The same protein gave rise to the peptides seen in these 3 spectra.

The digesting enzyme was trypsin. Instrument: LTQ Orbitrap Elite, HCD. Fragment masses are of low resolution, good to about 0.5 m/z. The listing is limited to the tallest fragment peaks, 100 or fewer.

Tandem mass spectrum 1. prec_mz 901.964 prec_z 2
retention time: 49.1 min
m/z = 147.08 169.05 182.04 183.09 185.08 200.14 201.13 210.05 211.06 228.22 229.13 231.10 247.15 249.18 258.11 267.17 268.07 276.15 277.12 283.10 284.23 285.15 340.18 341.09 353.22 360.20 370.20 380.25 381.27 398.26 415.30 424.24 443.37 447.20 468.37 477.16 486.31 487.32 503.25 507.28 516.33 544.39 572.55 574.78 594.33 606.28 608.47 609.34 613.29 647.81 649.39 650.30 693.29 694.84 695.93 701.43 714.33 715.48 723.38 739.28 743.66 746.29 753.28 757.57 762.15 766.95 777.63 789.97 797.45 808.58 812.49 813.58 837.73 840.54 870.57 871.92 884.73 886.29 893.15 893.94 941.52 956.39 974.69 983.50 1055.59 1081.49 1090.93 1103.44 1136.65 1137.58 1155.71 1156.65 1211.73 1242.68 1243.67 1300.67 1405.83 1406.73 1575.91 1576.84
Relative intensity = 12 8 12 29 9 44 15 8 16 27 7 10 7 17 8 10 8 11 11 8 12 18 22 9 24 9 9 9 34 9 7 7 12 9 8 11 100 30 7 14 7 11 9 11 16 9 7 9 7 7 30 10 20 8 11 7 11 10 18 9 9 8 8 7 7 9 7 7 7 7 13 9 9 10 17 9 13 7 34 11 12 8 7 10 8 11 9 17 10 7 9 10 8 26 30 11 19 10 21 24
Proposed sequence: QVGLYSTLEYYPLEK
Confidence: 99%
Marked peaks: 147.08 is y1; 200.14 is a2; 211.06 is b2-17; 228.22 is b2; 258.11 is y2-18; 267.17 is b3-18; 276.15 is y2; 285.15 is b3; 370.20 is a4; 380.25 is b4-18; 381.27 is b4-17; 398.26 is b4; 468.37 is y4-18; 486.31 is y4; 487.32 is y4+i; 544.39 is b5-17; 649.39 is y5; 650.30 is y5+i; 812.49 is y6; 893.15 is precursor-18^2; 941.52 is y7; 1136.65 is b10-18; 1155.71 is y9; 1242.68 is y10; 1300.67 is b11-17; 1405.83 is y11; 1406.73 is y11+i; 1575.91 is y13; 1576.84 is y13+i

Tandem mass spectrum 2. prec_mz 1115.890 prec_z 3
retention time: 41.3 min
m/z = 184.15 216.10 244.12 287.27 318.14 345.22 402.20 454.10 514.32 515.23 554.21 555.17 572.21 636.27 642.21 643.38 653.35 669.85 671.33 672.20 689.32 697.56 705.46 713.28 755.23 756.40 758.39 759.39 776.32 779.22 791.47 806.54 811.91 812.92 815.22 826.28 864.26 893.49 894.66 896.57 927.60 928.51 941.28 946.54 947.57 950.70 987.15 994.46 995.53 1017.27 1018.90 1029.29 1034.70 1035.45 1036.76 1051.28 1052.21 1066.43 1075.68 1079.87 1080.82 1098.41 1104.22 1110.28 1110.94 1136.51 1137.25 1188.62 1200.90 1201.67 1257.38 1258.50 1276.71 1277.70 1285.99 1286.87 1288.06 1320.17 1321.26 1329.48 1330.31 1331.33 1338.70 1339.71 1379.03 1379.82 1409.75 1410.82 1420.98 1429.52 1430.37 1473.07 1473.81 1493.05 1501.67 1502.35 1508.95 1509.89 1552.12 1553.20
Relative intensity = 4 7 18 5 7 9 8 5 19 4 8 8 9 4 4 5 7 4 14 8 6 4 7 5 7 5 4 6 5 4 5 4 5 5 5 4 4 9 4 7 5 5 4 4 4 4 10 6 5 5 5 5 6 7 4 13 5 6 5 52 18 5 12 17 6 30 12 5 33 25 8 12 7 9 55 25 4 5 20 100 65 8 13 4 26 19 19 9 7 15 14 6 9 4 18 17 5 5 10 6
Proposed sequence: NETGSTVSGLEIGQSTYLVAGTSVTHNQPVNGK
Confidence: 99%
Marked peaks: 216.10 is a2; 244.12 is b2; 318.14 is y3; 345.22 is b3; 402.20 is b4; 514.32 is y5; 515.23 is y5+i; 572.21 is b6-18; 671.33 is b7-18; 689.32 is b7; 758.39 is b8-18; 759.39 is b8-17; 776.32 is b8; 893.49 is y8; 894.66 is y8+i; 928.51 is b10-18; 946.54 is b10; 987.15 is y19^2; 994.46 is y9; 1051.28 is y20^2; 1079.87 is y21^2; 1110.28 is precursor-18^3; 1136.51 is y22^2; 1188.62 is b12; 1200.90 is y23^2; 1257.38 is y24^2; 1285.99 is y25^2; 1329.48 is y26^2; 1338.70 is y13; 1339.71 is y13+i; 1379.03 is y27^2; 1409.75 is y14; 1410.82 is y14+i; 1429.52 is y28^2; 1473.07 is y29^2; 1501.67 is y30^2; 1508.95 is y15; 1509.89 is y15+i; 1552.12 is y31^2

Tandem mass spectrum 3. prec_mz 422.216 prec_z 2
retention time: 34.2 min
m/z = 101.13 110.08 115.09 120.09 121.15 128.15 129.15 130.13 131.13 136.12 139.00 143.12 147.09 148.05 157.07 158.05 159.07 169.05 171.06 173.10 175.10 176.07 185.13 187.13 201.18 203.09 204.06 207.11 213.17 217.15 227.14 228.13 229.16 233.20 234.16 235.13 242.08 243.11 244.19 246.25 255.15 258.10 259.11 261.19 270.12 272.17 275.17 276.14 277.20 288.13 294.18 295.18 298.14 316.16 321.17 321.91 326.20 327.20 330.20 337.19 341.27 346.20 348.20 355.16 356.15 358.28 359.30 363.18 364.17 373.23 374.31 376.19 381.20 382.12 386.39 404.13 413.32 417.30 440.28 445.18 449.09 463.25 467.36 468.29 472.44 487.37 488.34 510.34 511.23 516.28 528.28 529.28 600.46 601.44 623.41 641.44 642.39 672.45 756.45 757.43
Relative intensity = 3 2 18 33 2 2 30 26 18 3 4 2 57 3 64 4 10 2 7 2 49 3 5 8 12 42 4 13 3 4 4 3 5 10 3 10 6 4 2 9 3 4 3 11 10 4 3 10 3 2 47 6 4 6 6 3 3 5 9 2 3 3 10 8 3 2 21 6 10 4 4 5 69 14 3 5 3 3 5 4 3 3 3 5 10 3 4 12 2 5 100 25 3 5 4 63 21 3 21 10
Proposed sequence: SDIFSFK
Confidence: 99%
Marked peaks: 120.09 is immonium F; 129.15 is y1-18; 147.09 is y1; 175.10 is a2; 185.13 is b2-18; 203.09 is b2; 276.14 is y2-18; 288.13 is a3; 294.18 is y2; 298.14 is b3-18; 316.16 is b3; 363.18 is y3-18; 364.17 is y3-17; 381.20 is y3; 382.12 is y3+i; 445.18 is b4-18; 463.25 is b4; 528.28 is y4; 529.28 is y4+i; 641.44 is y5; 642.39 is y5+i; 756.45 is y6; 757.43 is y6+i

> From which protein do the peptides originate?
Ig domain protein group 2 domain protein (Ccel_2642, B8I6X4, Ruminiclostridium cellulolyticum).

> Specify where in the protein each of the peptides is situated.
SDIFSFK (267-273), NETGSTVSGLEIGQSTYLVAGTSVTHNQPVNGK (279-311), QVGLYSTLEYYPLEK (570-584).

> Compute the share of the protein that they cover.
6% of the sequence (55 out of 889 residues).